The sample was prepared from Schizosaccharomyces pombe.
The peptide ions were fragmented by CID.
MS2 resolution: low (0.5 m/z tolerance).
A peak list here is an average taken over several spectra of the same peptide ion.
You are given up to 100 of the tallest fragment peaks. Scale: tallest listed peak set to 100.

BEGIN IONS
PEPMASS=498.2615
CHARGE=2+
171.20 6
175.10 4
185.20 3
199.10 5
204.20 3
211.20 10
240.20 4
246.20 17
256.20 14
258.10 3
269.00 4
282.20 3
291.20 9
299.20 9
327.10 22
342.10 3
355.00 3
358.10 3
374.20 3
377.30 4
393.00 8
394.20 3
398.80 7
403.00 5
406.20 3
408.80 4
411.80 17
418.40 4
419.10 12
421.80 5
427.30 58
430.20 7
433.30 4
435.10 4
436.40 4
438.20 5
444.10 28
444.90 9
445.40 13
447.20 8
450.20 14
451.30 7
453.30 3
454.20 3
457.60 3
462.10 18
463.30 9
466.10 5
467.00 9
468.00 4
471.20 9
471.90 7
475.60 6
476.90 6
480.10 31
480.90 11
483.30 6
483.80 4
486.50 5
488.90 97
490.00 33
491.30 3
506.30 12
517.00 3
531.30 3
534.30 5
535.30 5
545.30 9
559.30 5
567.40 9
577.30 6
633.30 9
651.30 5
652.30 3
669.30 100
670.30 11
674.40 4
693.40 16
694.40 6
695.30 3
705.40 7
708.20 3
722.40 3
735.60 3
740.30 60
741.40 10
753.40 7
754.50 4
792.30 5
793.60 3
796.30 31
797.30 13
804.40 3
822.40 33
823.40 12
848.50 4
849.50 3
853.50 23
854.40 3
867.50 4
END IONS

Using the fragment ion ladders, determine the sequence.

A neutral mass of 994.508 Da follows from the precursor at m/z 498.2615 with charge 2+.

Beginning at water plus a proton (19.018), read the y ions from the C-terminus:
y2 204.20: +185.18 = tentatively A + N, or G + K/Q, order unknown
y3 291.20: +87.00 = S
y4 419.10: +127.90 = K/Q
y5 506.30: +87.20 = S
y6 669.30: +163.00 = Y
y7 740.30: +71.00 = A
y8 853.50: +113.20 = L/I
The last y ion falls 142.02 short of MH+, which corresponds to maybe A + A

b series | from N-terminus | start H+ (1.007):
b ion 256.20: +255.19 = tentatively R + V, order unknown
b ion 327.10: +70.90 = A
b ion 577.30: +250.20 = tentatively C + F, or C + M(+15.99), or H + L/I, or S + Y, order unknown
b ion 705.40: +128.10 = K/Q
b ion 792.30: +86.90 = S
MH+ less water exceeds the last b ion by 185.21, corresponding to tentatively A + N, or G + K/Q, order unknown

Putting the steps together: <142.02>LAYS(K/Q)S<185.18>. This is not a full sequence. Read L as L or I.

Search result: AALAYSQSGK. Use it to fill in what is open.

142.02 Da is AA, whose residues add up to 142.074.
185.18 Da is GK, whose residues add up to 185.116.
Calculated mass 994.508 Da; observed 994.508 Da.

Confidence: confident
Fragment annotation: 204.20 y2, 256.20 b3, 291.20 y3, 299.20 a4, 327.10 b4, 419.10 y4, 427.30 y8^2, 488.90 p-18^2, 506.30 y5, 559.30 b6-18, 577.30 b6, 651.30 y6-18, 669.30 y6, 670.30 y6+i, 705.40 b7, 722.40 y7-18, 740.30 y7, 741.40 y7+i, 792.30 b8, 853.50 y8, 854.40 y8+i